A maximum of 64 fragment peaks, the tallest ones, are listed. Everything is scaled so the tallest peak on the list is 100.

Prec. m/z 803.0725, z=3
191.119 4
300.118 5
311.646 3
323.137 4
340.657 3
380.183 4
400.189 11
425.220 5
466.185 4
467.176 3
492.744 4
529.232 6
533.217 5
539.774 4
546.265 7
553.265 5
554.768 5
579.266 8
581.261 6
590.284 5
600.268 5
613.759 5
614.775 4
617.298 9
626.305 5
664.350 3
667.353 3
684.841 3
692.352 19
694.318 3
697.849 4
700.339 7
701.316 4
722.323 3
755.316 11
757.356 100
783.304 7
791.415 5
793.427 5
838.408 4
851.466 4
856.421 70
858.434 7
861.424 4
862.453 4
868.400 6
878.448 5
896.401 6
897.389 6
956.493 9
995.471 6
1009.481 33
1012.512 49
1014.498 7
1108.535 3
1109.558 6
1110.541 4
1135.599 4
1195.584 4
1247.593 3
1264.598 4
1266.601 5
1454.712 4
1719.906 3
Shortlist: {"STEPC(+57.02)AHLLVSSIGVVGT(-18.01)AEQNR": 0.90}
PTMs: carbamidomethylation on C5 and dehydration on T18 | Monoisotopic mass: 2406.1962 Da | Precursor error: -0.2 ppm | Share of listed intensity explained: 68% | Bonds covered: 11 of 22 | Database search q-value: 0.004 | Observed mass: 2406.196 Da
Ion assignments: y4 = 546.265; y5 = 617.298; y6 = 700.339; y7 = 757.356; y8 = 856.421; y10 = 1012.512; b7 = 783.304; b8 = 896.401; b9 = 1009.481; b10 = 1108.535; b10²⁺ = 554.768; b11 = 1195.584; y3-NH3 = 400.189; y4-NH3 = 529.232; y5-NH3 = 600.268; y8-H2O = 838.408; y10-NH3 = 995.471; b3-H2O = 300.118; b12-H2O = 1264.598; a7 = 755.316; a8 = 868.400; internal PC(+57.02)AH = 466.185; internal PC(+57.02)AHL = 579.266; internal PC(+57.02)AHLL = 692.352

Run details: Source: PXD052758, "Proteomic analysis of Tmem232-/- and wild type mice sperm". The sample material stems from Mus musculus. Experimental condition: material: sperm from caudal epididymis; time: 8 weeks old; multiplexed genotypes: Tmem232 knockout and wild type. The enzyme used for digestion was trypsin. The instrument in this experiment was timsTOF Pro. Note that fragments of known charge are reported as if singly charged.